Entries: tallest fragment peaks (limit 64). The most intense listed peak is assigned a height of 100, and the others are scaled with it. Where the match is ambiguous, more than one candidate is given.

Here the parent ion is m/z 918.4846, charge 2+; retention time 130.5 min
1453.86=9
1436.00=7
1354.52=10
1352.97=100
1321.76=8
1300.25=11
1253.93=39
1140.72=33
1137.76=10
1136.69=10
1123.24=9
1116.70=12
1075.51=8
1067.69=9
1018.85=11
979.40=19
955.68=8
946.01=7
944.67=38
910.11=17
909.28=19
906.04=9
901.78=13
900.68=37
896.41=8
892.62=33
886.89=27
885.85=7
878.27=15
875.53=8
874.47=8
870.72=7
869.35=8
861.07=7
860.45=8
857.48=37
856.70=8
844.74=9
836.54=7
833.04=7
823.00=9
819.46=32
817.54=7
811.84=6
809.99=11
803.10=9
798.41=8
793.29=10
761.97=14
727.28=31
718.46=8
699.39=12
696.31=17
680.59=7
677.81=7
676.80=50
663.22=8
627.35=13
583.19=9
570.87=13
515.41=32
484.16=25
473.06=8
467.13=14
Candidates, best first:
  [TMT6plex]-LGDPSSASPVLVTSNY (confidence 0.99)
Formula: C78[13C]4H131N18[15N]O28; Protein: Mercury methyltransferase HgcAB (PAPYR_7512, A0ABQ8UI74); Position in protein: 55-70; Organism: Paratrimastix pyriformis; Precursor neutral mass: 1834.955 Da
Assigned peaks: 484.16 -> y4, 583.19 -> y5 +V, 696.31 -> y6 +L, 892.62 -> y8 +PV, 979.40 -> y9 +S, 1321.76 -> y13, 515.41 -> b3 +[TMT6plex]-LGD, 699.39 -> b5 +PS, 857.48 -> b7 +SA, 944.67 -> b8 +S, 1140.72 -> b10 +PV, 1253.93 -> b11 +L, 1352.97 -> b12 +V, 1453.86 -> b13 +T, 874.47 -> y8-H2O, 875.53 -> y8-NH3, 1436.00 -> b13-H2O

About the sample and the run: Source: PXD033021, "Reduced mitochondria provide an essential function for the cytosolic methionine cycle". organism=Paratrimastix pyriformis. The sample: material: cells; tmt channels: differential centrifugation subcellular fractions (LOPIT). The digestion used trypsin. Instrument: Orbitrap Fusion; fragmentation: CID. Low-resolution MS/MS; allow 0.5 m/z on fragment masses.